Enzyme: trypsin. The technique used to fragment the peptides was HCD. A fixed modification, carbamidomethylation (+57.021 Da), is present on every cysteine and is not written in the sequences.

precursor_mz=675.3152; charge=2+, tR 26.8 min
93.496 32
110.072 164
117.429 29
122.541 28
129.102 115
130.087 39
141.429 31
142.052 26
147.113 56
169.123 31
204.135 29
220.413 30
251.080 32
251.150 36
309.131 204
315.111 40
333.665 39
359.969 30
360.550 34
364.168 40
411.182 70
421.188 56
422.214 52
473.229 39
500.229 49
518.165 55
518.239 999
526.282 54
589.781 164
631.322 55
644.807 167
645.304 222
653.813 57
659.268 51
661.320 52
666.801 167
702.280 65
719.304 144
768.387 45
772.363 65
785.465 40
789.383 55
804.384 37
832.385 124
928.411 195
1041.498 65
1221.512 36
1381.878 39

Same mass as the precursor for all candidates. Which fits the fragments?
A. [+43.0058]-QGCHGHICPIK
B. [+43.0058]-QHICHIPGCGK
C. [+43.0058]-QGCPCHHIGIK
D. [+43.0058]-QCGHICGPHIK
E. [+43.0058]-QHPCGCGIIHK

It is B, [+43.0058]-QHICHIPGCGK. A count of matched b and y ions gives 2 for A, 14 for B, 2 for C, 2 for D and 4 for E.

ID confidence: 0.99
Peak identities:
ion	m/z
y1	147.113
y2	204.135
y3	364.168
y4	421.188
y5	518.239
y6	631.322
y7	768.387
y8	928.411
y9	1041.498
y10 2+	589.781
b2	309.131
b3	422.214
b5	719.304
b6	832.385
y1-H2O	129.102
y1-NH3	130.087
b5-NH3	702.280
p-NH3 2+	666.801
internal HI	251.150
internal PGC	315.111
internal HIC	411.182
immonium H	110.072